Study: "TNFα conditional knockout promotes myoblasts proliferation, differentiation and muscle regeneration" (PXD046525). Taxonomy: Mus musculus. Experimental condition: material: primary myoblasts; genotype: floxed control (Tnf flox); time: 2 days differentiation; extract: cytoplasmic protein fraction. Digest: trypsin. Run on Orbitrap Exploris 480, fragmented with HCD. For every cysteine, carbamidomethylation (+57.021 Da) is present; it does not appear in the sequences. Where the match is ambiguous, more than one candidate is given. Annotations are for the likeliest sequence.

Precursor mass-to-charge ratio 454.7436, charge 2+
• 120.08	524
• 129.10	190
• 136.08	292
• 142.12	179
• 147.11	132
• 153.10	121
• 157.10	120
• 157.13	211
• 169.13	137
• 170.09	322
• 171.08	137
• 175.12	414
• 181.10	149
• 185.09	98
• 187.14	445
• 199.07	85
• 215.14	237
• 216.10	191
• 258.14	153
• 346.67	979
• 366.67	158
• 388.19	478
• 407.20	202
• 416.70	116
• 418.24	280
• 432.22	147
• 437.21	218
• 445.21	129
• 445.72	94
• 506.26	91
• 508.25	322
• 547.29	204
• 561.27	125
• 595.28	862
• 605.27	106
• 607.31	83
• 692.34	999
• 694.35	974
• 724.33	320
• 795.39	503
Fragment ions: y1 = 147.11 | y3 = 407.20 | y4 = 506.26 | y5 = 607.31 | y6 = 694.35 | y7 = 795.39 | b2 = 215.14 | y1-18 = 129.10 | y2-18 = 258.14 | a2 = 187.14
Best hit: LTSTVMEK
P(correct): 0.99
Modifications: none | Molecular formula: C38H69N9O14S | Monoisotopic mass: 907.4685 Da | Matched intensity: 26% | Bond coverage: 6 of 7 | Protein match: Cell division cycle protein 16 homolog (Cdc16, Q8R349) | Position in protein: 253-260 | Species: Mus musculus
Probable co-eluting peptide: GGTPSAFDR, 2+, precursor 454.22. Ions: y1 = 175.12 | b3 = 216.10 | y3 = 437.21 | y4 = 508.25 | y5 = 595.28 | y6 = 692.34